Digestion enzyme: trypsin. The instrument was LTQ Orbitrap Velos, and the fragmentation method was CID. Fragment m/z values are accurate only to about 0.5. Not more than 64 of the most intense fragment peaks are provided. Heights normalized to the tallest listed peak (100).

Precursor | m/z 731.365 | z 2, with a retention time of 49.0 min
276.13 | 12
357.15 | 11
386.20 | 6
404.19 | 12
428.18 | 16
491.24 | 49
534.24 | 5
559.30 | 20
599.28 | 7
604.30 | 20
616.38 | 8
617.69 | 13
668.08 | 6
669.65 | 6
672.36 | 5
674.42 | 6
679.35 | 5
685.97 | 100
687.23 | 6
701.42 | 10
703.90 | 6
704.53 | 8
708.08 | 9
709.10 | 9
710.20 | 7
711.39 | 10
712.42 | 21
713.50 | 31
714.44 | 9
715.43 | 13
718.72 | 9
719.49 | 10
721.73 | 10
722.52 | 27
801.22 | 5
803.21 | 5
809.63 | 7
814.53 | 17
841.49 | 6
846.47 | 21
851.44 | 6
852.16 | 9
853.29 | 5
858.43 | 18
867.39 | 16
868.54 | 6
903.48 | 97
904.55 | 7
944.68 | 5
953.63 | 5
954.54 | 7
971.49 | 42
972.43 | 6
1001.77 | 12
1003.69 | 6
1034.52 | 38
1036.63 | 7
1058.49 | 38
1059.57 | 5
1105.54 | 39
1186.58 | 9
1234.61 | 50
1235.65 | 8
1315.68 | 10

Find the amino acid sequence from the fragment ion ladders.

The precursor m/z of 731.365 at charge 2+ translates to a neutral mass of 1460.715 Da.

y ladder from the C-terminus, baseline water + proton = 19.018:
y2 276.13: +257.11 = a gap that fits A + W, or E + K/Q, or R + T (order open)
y3 404.19: +128.06 = K/Q
y4 491.24: +87.05 = S
y5 604.30: +113.06 = L/I
y7 846.47: +242.17 = a gap that fits E + L/I, or K/Q + N (order open)
y8 903.48: +57.01 = G
y9 1034.52: +131.04 = M
y10 1105.54: +71.02 = A
y11 1234.61: +129.07 = E
From the last y ion to the intact peptide (MH+): 227.11 = a gap that fits A + R, or K/Q + V, or L/I + N (order open)

b-ion series, N-terminus onward, starting at 1.007 (a proton):
b ion 357.15: +356.14 = a gap (residues unknown)
b ion 428.18: +71.03 = A
b ion 559.30: +131.12 = M
b ion 616.38: +57.08 = G
b ion 858.43: +242.05 = a gap that fits E + L/I, or K/Q + N (order open)
b ion 971.49: +113.06 = L/I
b ion 1058.49: +87.00 = S
b ion 1186.58: +128.09 = K/Q
b ion 1315.68: +129.10 = E
How far from the last b ion to MH+ minus water? 128.03 = K/Q

These steps get as far as [227.11 Da]EAMG[242.05 Da]LS(K/Q)E(K/Q), leaving the gaps open. Any L could be I.

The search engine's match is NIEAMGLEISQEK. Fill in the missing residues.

227.11 Da is NI, whose residues add up to 227.127.
242.05 Da is LE, whose residues add up to 242.127.
The peptide's calculated mass is 1460.718 Da.

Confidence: secure, 99%
Matched peaks:
ion	m/z
y8	903.48
y11	1234.61
y4	491.24
b9	971.49
y10	1105.54
y9	1034.52
b10	1058.49
prec-18^2+	722.52
y7	846.47
b7-17	712.42
y5	604.30
b5	559.30
b8	858.43
b4	428.18
y6-18	715.43
y2	276.13
y3	404.19
b3	357.15
b7-18	711.39
b12	1315.68
b11	1186.58
b6	616.38
y11 13C	1235.65
y8 13C	904.55
b6-17	599.28
b9-17	954.54
y3-18	386.20
b8-17	841.49
y12^2+	674.42
b9 13C	972.43
b10 13C	1059.57